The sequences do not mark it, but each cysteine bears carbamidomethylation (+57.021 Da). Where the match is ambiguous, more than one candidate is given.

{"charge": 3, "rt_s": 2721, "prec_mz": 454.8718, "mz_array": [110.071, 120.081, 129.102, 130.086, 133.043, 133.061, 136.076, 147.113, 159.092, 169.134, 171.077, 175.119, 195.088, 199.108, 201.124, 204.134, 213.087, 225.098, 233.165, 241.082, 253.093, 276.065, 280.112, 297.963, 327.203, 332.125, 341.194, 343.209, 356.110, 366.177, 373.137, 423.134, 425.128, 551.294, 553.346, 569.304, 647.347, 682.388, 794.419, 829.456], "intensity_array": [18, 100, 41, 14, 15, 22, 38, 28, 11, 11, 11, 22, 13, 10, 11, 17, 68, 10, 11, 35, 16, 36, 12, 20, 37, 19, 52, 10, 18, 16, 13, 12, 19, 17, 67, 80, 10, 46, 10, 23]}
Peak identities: 147.113 (y1) | 204.134 (y2) | 341.194 (y3) | 569.304 (y5) | 682.388 (y6) | 829.456 (y7) | 129.102 (y1-H2O) | 130.086 (y1-NH3) | 551.294 (y5-H2O) | 241.082 (b2-H2O) | 356.110 (b3-H2O) | 195.088 (HG internal) | 225.098 (DH-CO internal) | 253.093 (DH internal) | 276.065 (DC internal) | 366.177 (LDH internal) | 423.134 (DCF internal) | 110.071 (imm H) | 120.081 (imm F) | 133.043 (imm C(cam))
Peptide matches:
1. [+42.0106]-SEDCFILDHGK (confidence 99%)
Elemental formula: C58H87N15O21S | Calculated mass: 1361.5922 Da | Protein: Gelsolin (GSN, P06396) | Protein positions: 328-338 | Observed mass: 1361.594 Da | Order taken from the database: S1-C4, L7-D8

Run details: Organism of origin: Homo sapiens. Sample details: clinical group: histologically normal; time: adult; material: prostate; extract: SDS-PAGE gel protein fractionation; method: gel fractionation, LTQ Orbitrap Elite; fraction: 09. Protein cleavage by trypsin. Fragmented by HCD.